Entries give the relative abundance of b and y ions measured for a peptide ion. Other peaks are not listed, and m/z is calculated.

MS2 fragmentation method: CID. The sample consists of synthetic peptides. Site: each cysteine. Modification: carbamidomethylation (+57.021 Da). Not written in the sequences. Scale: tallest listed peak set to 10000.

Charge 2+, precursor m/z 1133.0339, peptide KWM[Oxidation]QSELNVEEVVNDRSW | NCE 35
315.182 = 68 b2+, 448.230 = 6328 y3+, 462.217 = 460 b3+, 563.257 = 1135 y4+, 567.265 = 180 y9++, 590.276 = 478 b4+, 631.298 = 87 b10++, 673.820 = 51 y11++, 677.300 = 8086 y5+, 677.308 = 8086 b5+,
730.362 = 319 y12++, 745.353 = 184 b12++, 776.369 = 10000 y6+, 794.884 = 320 y13++, 794.887 = 320 b13++, 806.350 = 1478 b6+, 838.400 = 393 y14++, 875.437 = 8853 y7+, 902.429 = 706 y15++, 909.422 = 580 b15++,
919.434 = 2142 b7+, 975.947 = 717 y16++, 987.473 = 3137 b16++, 1004.480 = 9712 y8+, 1030.989 = 2903 b17++, 1033.477 = 1157 b8+, 1068.986 = 6313 y17++, 1132.546 = 84 b9+, 1133.522 = 351 y9+, 1232.591 = 5264 y10+,
1261.588 = 2107 b10+, 1346.634 = 8726 y11+, 1390.631 = 2522 b11+, 1459.718 = 6074 y12+, 1489.699 = 3428 b12+, 1588.760 = 5723 y13+, 1588.768 = 5723 b13+, 1675.792 = 3259 y14+, 1702.811 = 586 b14+, 1803.851 = 1478 y15+,
1817.837 = 3035 b15+, 1950.886 = 1189 y16+

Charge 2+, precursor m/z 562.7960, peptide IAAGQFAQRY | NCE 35
182.081 = 328 y1+, 185.128 = 1931 b2+, 256.166 = 1103 b3+, 313.187 = 468 b4+, 338.182 = 4172 y2+, 406.706 = 378 y6++, 435.217 = 309 y7++, 441.246 = 1895 b5+, 466.241 = 4312 y3+, 470.735 = 7368 y8++,
472.259 = 9375 b9++, 506.254 = 1752 y9++, 537.278 = 6831 y4+, 588.314 = 1798 b6+, 659.351 = 1511 b7+, 684.346 = 10000 y5+, 787.410 = 2427 b8+, 812.405 = 2091 y6+, 869.426 = 5308 y7+, 940.464 = 8857 y8+,
943.511 = 1012 b9+, 1011.501 = 1298 y9+

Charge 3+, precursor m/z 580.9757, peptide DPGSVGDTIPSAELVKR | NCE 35
175.119 = 92 y1+, 213.087 = 336 b2+, 258.187 = 65 y4++, 270.108 = 344 b3+, 303.214 = 116 y2+, 357.140 = 988 b4+, 358.227 = 230 y6++, 402.282 = 202 y3+, 450.269 = 3108 y8++, 456.209 = 840 b5+,
506.811 = 402 y9++, 513.230 = 478 b6+, 515.366 = 281 y4+, 557.335 = 1447 y10++, 614.848 = 1042 y11++, 628.257 = 250 b7+, 643.359 = 10000 y12++, 644.409 = 1932 y5+, 692.893 = 5239 y13++, 715.446 = 183 y6+,
729.305 = 410 b8+, 736.409 = 1904 y14++, 764.920 = 3384 y15++, 783.904 = 35 b16++, 802.478 = 201 y7+, 813.446 = 135 y16++, 842.389 = 516 b9+, 899.531 = 1948 y8+, 939.442 = 11 b10+, 1012.615 = 47 y9+,
1026.474 = 16 b11+, 1097.511 = 6 b12+, 1113.663 = 23 y10+, 1226.554 = 13 b13+, 1228.690 = 11 y11+, 1285.711 = 9 y12+, 1438.706 = 2 b15+

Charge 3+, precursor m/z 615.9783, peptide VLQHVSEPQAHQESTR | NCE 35
175.119 = 73 y1+, 182.103 = 4 y3++, 213.160 = 308 b2+, 276.167 = 212 y2+, 341.218 = 558 b3+, 363.199 = 789 y3+, 379.183 = 1353 y6++, 397.214 = 72 b7++, 414.702 = 314 y7++, 445.740 = 197 b8++,
478.277 = 1382 b4+, 492.241 = 1047 y4+, 509.769 = 643 b9++, 527.257 = 8335 y9++, 545.288 = 2355 b10++, 577.346 = 4175 b5+, 591.779 = 1422 y10++, 620.300 = 503 y5+, 635.295 = 8936 y11++, 664.378 = 487 b6+,
677.847 = 909 b12++, 684.829 = 6279 y12++, 742.368 = 817 b13++, 753.358 = 10000 y13++, 757.359 = 1831 y6+, 785.884 = 184 b14++, 793.420 = 2305 b7+, 817.388 = 1670 y14++, 828.396 = 1256 y7+, 836.408 = 240 b15++,
890.473 = 131 b8+, 956.454 = 135 y8+, 1018.532 = 196 b9+, 1053.507 = 745 y9+, 1089.569 = 570 b10+, 1182.550 = 46 y10+, 1226.628 = 25 b11+, 1269.582 = 459 y11+, 1368.650 = 77 y12+

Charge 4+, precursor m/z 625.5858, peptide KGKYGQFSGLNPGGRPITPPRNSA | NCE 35
177.087 = 2 y2+, 186.124 = 29 b2+, 224.119 = 6 y4++, 239.145 = 8 b4++, 270.482 = 1 b7+++, 291.130 = 9 y3+, 299.492 = 3 b8+++, 314.219 = 45 b3+, 318.500 = 23 b9+++, 321.172 = 123 y6++,
356.194 = 17 b10+++, 370.212 = 12 y10+++, 371.696 = 30 y7++, 389.219 = 12 y11+++, 394.208 = 13 b11+++, 405.219 = 72 b7++, 408.227 = 26 y12+++, 426.559 = 108 b12+++, 428.238 = 27 y8++, 440.577 = 2112 y13+++,
445.567 = 10 b13+++, 447.231 = 54 y4+, 448.735 = 68 b8++, 464.574 = 28 b14+++, 477.246 = 95 b9++, 477.282 = 95 b4+, 478.592 = 422 y14+++, 516.286 = 225 y15+++, 516.607 = 225 b15+++, 533.788 = 733 b10++,
534.303 = 733 b5+, 544.284 = 93 y5+, 548.958 = 25 b16+++, 554.815 = 78 y10++, 564.304 = 178 y17+++, 583.325 = 458 y11++, 586.653 = 71 b17+++, 590.809 = 2145 b11++, 611.836 = 433 y12++, 613.327 = 149 y18+++,
639.336 = 107 b12++, 641.337 = 206 y6+, 652.687 = 118 b19+++, 656.013 = 13 y19+++, 660.363 = 10000 y13++, 662.362 = 340 b6+, 667.846 = 25 b13++, 685.037 = 15 b20+++, 717.384 = 2705 y14++, 729.375 = 56 y21+++,
737.071 = 36 b21+++, 742.384 = 66 y7+, 772.073 = 47 y22+++, 773.926 = 269 y15++, 774.408 = 269 b15++, 775.085 = 132 b22+++, 791.080 = 969 y23+++, 802.437 = 880 y16++, 809.430 = 126 b7+, 845.953 = 704 y17++,
855.468 = 20 y8+, 879.476 = 44 b17++, 896.462 = 75 b8+, 919.487 = 217 y18++, 930.000 = 38 b18++, 952.521 = 94 y9+, 953.484 = 171 b9+, 978.526 = 25 b19++, 983.516 = 13 y19++, 1012.027 = 25 y20++,
1066.568 = 226 b10+, 1093.559 = 32 y21++, 1105.103 = 2 b21++, 1165.644 = 18 y11+, 1180.611 = 137 b11+, 1546.845 = 1 y15+

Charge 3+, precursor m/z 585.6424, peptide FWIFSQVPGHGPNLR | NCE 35
175.119 = 207 y1+, 250.153 = 10 y4++, 278.664 = 10 y5++, 288.203 = 36 y2+, 334.155 = 2566 b2+, 347.193 = 50 y6++, 402.246 = 44 y3+, 424.230 = 944 y8++, 447.239 = 890 b3+, 473.764 = 501 y9++,
499.299 = 132 y4+, 537.794 = 327 y10++, 556.320 = 286 y5+, 581.310 = 15 y11++, 594.307 = 106 b4+, 600.303 = 136 b10++, 628.814 = 54 b11++, 654.844 = 5107 y12++, 677.341 = 91 b12++, 681.340 = 185 b5+,
693.379 = 117 y6+, 711.386 = 10000 y13++, 734.362 = 498 b13++, 750.401 = 88 y7+, 790.904 = 64 b14++, 804.426 = 351 y14++, 809.398 = 115 b6+, 847.453 = 453 y8+, 908.466 = 216 b7+, 946.522 = 29 y9+,
1005.519 = 23 b8+, 1062.541 = 10 b9+, 1074.580 = 3 y10+

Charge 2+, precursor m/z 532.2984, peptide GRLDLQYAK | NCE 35
214.130 = 529 b2+, 218.150 = 2250 y2+, 278.166 = 110 b5++, 327.214 = 210 b3+, 342.195 = 630 b6++, 369.195 = 56 y6++, 381.213 = 4221 y3+, 423.727 = 2091 b7++, 442.241 = 9644 b4+, 459.246 = 667 b8++,
503.788 = 1882 y8++, 509.272 = 667 y4+, 555.325 = 1390 b5+, 622.356 = 6211 y5+, 683.383 = 8276 b6+, 737.383 = 837 y6+, 846.447 = 6753 b7+, 850.467 = 1387 y7+, 917.484 = 10000 b8+

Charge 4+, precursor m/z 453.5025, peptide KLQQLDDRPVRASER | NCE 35
175.119 = 127 y1+, 196.100 = 2 y3++, 239.805 = 19 y6+++, 242.186 = 38 b2+, 249.655 = 3 b4++, 272.156 = 22 y7+++, 309.670 = 12 y5++, 324.190 = 1300 y8+++, 333.186 = 1 b8+++, 359.204 = 14 y6++,
362.532 = 10000 y9+++, 370.245 = 40 b3+, 391.194 = 16 y3+, 400.874 = 97 y10+++, 407.730 = 184 y7++, 421.224 = 22 b7++, 438.569 = 94 y11+++, 462.231 = 51 y4+, 474.272 = 2 b12+++, 481.255 = 263 y12+++,
485.781 = 370 y8++, 498.303 = 38 b4+, 499.275 = 29 b8++, 503.283 = 2 b13+++, 523.941 = 1487 y13+++, 543.294 = 121 y9++, 546.297 = 174 b14+++, 547.801 = 16 b9++, 561.636 = 4319 y14+++, 597.336 = 14 b10++,
611.388 = 24 b5+, 618.332 = 3 y5+, 657.350 = 22 y11++, 675.386 = 5 b11++, 721.379 = 13 y12++, 726.414 = 1175 b6+, 785.408 = 2 y13++, 814.453 = 2 y7+, 841.441 = 25 b7+, 997.543 = 1 b8+